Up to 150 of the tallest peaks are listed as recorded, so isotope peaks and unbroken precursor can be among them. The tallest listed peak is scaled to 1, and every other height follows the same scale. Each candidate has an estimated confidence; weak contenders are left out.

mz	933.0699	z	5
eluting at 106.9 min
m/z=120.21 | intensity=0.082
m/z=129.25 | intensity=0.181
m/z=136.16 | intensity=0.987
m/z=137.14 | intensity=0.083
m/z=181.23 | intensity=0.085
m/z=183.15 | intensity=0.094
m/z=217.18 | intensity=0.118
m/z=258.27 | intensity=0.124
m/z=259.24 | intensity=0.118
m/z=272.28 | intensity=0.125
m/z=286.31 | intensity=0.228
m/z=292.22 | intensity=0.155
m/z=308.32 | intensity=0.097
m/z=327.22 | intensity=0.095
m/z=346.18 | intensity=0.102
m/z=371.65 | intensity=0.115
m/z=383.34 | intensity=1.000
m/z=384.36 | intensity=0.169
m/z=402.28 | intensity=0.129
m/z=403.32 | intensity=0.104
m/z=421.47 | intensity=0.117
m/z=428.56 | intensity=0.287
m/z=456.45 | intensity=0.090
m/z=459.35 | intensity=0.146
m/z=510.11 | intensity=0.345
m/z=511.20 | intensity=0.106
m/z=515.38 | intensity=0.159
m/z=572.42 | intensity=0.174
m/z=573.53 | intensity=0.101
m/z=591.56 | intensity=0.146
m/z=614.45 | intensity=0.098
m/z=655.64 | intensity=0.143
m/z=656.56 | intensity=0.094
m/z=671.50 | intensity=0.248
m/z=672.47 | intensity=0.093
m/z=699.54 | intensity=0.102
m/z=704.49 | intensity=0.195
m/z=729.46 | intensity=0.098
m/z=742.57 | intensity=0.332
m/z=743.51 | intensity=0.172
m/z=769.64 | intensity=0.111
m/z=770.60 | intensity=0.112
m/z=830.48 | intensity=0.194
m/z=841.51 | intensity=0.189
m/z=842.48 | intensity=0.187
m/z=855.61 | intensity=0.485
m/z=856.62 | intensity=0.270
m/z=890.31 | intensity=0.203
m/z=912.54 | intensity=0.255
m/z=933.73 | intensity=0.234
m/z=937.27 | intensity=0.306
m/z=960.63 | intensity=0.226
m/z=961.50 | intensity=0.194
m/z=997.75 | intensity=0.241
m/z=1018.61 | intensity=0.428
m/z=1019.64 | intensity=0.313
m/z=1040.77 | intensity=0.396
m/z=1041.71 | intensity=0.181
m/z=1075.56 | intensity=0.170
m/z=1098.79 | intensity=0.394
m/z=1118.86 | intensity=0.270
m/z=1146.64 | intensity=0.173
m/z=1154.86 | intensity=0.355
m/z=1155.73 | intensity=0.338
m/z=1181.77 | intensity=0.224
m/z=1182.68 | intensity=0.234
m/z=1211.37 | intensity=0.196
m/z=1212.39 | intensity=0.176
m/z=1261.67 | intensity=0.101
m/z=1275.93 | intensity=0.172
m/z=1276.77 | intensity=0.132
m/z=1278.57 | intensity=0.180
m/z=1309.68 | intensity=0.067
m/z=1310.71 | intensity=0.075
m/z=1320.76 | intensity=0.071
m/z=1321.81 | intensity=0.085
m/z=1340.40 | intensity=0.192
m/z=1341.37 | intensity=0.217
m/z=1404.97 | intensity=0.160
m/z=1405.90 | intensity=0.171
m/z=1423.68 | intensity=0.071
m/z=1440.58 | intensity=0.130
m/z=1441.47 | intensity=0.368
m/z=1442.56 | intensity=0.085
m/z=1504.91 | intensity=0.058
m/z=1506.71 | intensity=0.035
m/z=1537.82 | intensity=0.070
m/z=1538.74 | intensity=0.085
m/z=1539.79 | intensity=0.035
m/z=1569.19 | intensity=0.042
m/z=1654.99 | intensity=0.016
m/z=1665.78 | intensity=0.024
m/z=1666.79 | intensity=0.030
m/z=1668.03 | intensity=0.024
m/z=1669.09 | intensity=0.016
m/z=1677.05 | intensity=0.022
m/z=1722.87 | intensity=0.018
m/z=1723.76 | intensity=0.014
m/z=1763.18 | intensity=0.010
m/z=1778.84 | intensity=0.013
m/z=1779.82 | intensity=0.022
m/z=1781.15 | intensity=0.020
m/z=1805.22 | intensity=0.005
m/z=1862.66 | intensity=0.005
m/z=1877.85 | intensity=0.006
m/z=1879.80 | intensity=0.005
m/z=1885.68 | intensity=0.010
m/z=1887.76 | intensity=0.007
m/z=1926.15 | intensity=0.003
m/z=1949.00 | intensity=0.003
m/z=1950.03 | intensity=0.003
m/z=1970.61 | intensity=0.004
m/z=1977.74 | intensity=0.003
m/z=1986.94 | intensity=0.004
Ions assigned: 272.28 y2 +PR, 403.32 y3 +M, 704.49 y6 +STI, 841.51 y7 +H, 421.47 y7++, 912.54 y8 +A, 1075.56 y9 +Y, 1146.64 y10 +A, 1537.82 y13 +DYI, 769.64 y13++, 1665.78 y14 +K, 890.31 y15++ +L, 1040.77 y18++ +MAV, 1154.86 y20++ +LD, 1211.37 y21++ +L, 1275.93 y22++ +E, 1340.40 y23++ +E, 1404.97 y24++ +E, 937.27 y24+++, 1440.58 y25++ +A, 960.63 y25+++, 1569.19 y27++ +EQ, 1677.05 y29++ +SE, 459.35 b4, 572.42 b5 +L, 671.50 b6 +V, 742.57 b7 +A, 855.61 b8 +L, 428.56 b8++, 1018.61 b9 +Y, 510.11 b9++, 1181.77 b10 +Y, 591.56 b10++, 1309.68 b11 +Q, 655.64 b11++, 1654.99 b14 +SEE, 136.16 imm(Y), 672.47 b6 M+1, 743.51 b7 M+1, 856.62 b8 M+1, 1019.64 b9 M+1, 1666.79 y14 M+1
Match: LAHHLVALYYQSEEQAEEELLDMAVLKDYIAYAHSTIMPR [99%]
Mods: none
Calculated monoisotopic mass: 4660.2982 Da
Error: +3.2 ppm
Intensity explained: 51%
Bonds covered: 27 of 39
Protein: DNA replication licensing factor MCM4 (MCM4, P33991)
Protein positions: 662-701
Measured neutral mass: 4660.313 Da
Residues whose order the peaks leave open: L1-H4, S12-E13, L21-D22, M23-V25, D28-I30, S35-I37, P39-R40

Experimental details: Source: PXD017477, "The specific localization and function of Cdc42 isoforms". Source organism: Homo sapiens. Sample conditions: strain: HEK; material: cell lysate; extract: GFP-Trap immunoprecipitation, on-bead trypsin/LysC digest; time: 2 days after transfection. Protein cleavage by trypsin. The fragmentation method was HCD, and the measurements were made on Orbitrap Fusion. Fragment masses are of low resolution, good to about 0.5 m/z.